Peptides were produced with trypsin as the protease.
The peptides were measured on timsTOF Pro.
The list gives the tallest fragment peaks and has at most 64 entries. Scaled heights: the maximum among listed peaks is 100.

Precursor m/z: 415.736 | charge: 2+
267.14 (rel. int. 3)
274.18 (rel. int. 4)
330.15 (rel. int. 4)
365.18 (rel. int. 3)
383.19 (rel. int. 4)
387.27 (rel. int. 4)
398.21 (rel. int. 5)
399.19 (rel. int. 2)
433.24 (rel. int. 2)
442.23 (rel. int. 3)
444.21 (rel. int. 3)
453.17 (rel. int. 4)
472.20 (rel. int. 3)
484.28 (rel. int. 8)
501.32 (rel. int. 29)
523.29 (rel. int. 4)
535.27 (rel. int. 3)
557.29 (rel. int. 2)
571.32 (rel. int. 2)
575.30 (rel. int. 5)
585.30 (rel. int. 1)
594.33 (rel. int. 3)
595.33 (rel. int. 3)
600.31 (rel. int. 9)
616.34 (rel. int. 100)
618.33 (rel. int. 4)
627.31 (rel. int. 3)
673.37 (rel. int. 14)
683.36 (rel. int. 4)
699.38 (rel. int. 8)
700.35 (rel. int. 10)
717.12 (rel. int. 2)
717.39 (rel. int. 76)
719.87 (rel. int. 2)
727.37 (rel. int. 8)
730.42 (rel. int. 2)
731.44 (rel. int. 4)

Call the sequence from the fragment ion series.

The uncharged mass of the precursor at m/z 415.736 (2+) is 829.457 Da.

Reading from the C-terminal end, the y series starts at water plus a proton (19.018):
y2 274.18: +255.16 = possibly R + V
y3 387.27: +113.09 = L/I
y4 501.32: +114.05 = N
y5 616.34: +115.02 = D
y6 717.39: +101.05 = T
Last y -> MH+ (whole peptide): 113.07 = L/I

b series from the N-terminal end, starting value H+ (1.007):
b ion 444.21: +443.20 = a gap (residues unknown)
b ion 557.29: +113.08 = L/I
Beyond the last b ion, up to the whole peptide (MH+, less water): 255.16 = possibly R + V

So far the sequence reads LTDNL[255.16], with masses in place of the unread parts. L = Leu or Ile.

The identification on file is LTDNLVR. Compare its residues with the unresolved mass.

Gap 255.16 -> VR (255.170)
Its calculated mass is 829.466 Da, and the precursor gives 829.457.

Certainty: 90%
Peak assignments: y2 (274.18), y3 (387.27), int DNLV (442.23), b4 (444.21), y4 (501.32), b5 (557.29), y5 (616.34), y6-H2O (699.38), y6-NH3 (700.35), y6 (717.39)